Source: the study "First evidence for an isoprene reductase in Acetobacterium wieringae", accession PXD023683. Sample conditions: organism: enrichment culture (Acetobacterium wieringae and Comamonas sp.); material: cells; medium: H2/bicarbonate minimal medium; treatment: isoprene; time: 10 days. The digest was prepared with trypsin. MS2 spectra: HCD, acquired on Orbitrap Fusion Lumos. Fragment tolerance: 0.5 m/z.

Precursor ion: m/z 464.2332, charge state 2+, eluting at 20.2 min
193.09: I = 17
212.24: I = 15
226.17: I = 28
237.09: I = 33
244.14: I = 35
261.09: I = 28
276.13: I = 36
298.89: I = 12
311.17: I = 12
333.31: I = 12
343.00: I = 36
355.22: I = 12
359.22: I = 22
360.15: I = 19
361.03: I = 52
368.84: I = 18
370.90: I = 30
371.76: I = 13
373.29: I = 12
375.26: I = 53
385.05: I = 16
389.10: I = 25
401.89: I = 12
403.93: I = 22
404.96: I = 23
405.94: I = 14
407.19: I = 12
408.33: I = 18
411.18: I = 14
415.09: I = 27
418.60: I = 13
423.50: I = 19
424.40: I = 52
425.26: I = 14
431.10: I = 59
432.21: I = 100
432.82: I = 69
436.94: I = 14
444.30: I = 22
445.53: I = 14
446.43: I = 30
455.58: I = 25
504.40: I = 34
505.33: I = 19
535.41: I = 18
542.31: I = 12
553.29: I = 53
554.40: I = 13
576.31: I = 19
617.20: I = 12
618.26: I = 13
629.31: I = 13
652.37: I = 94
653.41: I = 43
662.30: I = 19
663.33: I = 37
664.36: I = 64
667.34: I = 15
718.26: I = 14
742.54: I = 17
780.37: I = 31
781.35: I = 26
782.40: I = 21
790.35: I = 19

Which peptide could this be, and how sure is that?
M[+15.9949]KVEYNK
ID confidence: very strong

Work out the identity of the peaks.
261.09 (y2+ +NK) | 424.40 (y3+ +Y) | 553.29 (y4+ +E) | 652.37 (y5+ +V) | 780.37 (y6+ +K) | 276.13 (b2+ +M[+15.9949]K) | 375.26 (b3+ +V) | 504.40 (b4+ +E) | 667.34 (b5+ +Y) | 407.19 (y3-NH3+) | 425.26 (y3+ isotope) | 554.40 (y4+ isotope) | 653.41 (y5+ isotope)

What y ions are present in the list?
y2, y3, y4, y5 and y6.

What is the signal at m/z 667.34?
Ion: b5+. m/z: 667.34. Corresponds to the first 5 residues (MKVEY), charge 1+.

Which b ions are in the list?
b2, b3, b4 and b5.